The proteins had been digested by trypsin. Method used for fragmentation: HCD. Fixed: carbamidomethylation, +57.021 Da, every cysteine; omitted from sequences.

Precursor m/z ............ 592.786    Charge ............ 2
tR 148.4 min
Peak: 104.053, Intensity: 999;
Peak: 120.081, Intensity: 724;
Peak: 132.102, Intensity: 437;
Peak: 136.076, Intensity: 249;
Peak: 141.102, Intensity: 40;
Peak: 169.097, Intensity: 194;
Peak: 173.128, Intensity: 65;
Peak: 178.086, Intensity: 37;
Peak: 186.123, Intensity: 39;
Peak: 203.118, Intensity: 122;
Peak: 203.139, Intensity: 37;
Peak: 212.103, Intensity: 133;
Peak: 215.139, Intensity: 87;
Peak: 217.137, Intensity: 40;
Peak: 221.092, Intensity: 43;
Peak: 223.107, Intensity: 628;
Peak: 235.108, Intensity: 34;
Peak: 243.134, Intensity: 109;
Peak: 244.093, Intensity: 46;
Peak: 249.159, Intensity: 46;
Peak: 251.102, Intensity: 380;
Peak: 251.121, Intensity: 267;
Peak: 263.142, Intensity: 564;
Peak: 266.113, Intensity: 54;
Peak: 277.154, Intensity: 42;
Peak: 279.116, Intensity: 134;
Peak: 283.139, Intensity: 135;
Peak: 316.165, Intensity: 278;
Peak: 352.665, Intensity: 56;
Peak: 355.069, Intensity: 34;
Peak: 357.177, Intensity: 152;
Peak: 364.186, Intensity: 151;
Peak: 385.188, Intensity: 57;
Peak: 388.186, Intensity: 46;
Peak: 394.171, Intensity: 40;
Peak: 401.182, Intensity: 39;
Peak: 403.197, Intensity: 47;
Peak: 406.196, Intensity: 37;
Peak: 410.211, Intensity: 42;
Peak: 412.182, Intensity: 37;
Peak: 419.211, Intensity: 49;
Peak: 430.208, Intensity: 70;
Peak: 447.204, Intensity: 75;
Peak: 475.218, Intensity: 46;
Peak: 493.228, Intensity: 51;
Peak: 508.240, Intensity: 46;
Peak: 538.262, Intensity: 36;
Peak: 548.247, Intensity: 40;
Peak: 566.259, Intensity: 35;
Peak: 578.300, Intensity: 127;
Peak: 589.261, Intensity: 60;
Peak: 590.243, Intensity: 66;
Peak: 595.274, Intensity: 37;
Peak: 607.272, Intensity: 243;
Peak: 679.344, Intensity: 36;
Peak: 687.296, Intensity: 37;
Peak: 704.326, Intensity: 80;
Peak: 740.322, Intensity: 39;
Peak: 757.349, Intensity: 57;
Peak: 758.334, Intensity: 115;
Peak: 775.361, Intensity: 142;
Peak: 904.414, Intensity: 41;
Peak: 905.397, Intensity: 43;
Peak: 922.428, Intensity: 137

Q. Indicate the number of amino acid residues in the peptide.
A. Residues: 10.

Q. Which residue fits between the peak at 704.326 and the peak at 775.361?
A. A difference of 71.035 is observed; it matches alanine (A), residue mass 71.037.

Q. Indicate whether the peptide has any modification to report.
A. No, none.

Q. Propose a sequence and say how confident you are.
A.
  SYLENPAFML | firm, 99%

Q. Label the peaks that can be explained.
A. 104.05 [imm. M], 120.08 [imm. F], 223.11 [a2], 263.14 [y2], 132.10 [y1], 251.10 [b2], 316.17 [internal PAF], 251.12 [internal FM-CO], 136.08 [imm. Y], 607.27 [b5], 169.10 [internal PA], 357.18 [internal LEN], 364.19 [b3], 775.36 [b7], 922.43 [b8], 283.14 [internal NPA], 279.12 [internal FM], 212.10 [internal NP], 578.30 [y5], 758.33 [b7-NH3], 243.13 [internal LE], 215.14 [internal LE-CO], 704.33 [b6], 447.20 [internal PAFM], 430.21 [internal NPAF], 590.24 [b5-NH3], 589.26 [b5-H2O], 757.35 [b7-H2O], 493.23 [b4], 249.16 [internal YL-CO], 388.19 [internal YLE-H2O], 244.09 [internal EN], 475.22 [b4-H2O], 905.40 [b8-NH3], 410.21 [y3], 277.15 [internal YL], 904.41 [b8-H2O], 141.10 [internal PA-CO], 687.30 [b6-NH3], 406.20 [internal YLE], 412.18 [internal ENPA]

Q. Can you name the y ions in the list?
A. y1, y2, y3 and y5.